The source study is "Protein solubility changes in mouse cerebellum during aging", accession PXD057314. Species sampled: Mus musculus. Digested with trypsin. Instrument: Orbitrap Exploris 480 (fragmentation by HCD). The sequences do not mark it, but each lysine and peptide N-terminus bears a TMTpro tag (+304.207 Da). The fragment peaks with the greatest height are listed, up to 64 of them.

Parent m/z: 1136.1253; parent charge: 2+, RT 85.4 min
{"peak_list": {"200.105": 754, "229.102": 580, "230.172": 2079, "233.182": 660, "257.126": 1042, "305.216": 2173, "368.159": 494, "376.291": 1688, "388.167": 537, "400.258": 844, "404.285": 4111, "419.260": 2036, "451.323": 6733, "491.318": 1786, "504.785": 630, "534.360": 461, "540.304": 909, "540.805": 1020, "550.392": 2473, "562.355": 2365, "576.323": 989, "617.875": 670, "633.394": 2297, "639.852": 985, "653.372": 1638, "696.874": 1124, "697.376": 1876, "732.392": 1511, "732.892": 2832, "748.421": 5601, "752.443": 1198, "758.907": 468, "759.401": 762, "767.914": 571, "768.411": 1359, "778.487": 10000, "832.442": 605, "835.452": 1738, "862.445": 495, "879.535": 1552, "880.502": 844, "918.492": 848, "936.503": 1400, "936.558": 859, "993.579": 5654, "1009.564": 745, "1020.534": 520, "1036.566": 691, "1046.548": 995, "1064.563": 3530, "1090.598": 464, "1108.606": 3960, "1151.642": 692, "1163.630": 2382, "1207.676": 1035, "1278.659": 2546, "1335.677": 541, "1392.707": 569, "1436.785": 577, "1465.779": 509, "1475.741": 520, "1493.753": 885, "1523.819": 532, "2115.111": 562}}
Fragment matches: 229.10 (int(PM)) | 305.22 (tag ion) | 376.29 (a_1) | 404.29 (b_1) | 451.32 (y_1) | 491.32 (b_2) | 534.36 (a_3) | 550.39 (y_2) | 562.36 (b_3) | 633.39 (b_4) | 748.42 (b_5) | 778.49 (y_4) | 835.45 (b_6) | 879.54 (y_5) | 918.49 (b_7-H2O) | 936.50 (b_7) | 936.56 (y_6) | 993.58 (y_7) | 1036.57 (a_8) | 1046.55 (b_8-H2O) | 1064.56 (b_8) | 1090.60 (y_8-H2O) | 1108.61 (y_8) | 1163.63 (b_9) | 1207.68 (y_9) | 1278.66 (b_10) | 1335.68 (b_11) | 1392.71 (b_12) | 1436.79 (y_11) | 1475.74 (b_13-H2O) | 1493.75 (b_13) | 1523.82 (y_12)
Best candidate: VSAADSTQVDGGTPMVK
Confidence: 0.90
Lower-ranked matches: none
Precursor mass error: +12.6 ppm
Matched intensity: 69%
Backbone bonds with an ion: 15 of 16
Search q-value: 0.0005
Stretches of unproven order: P14-M15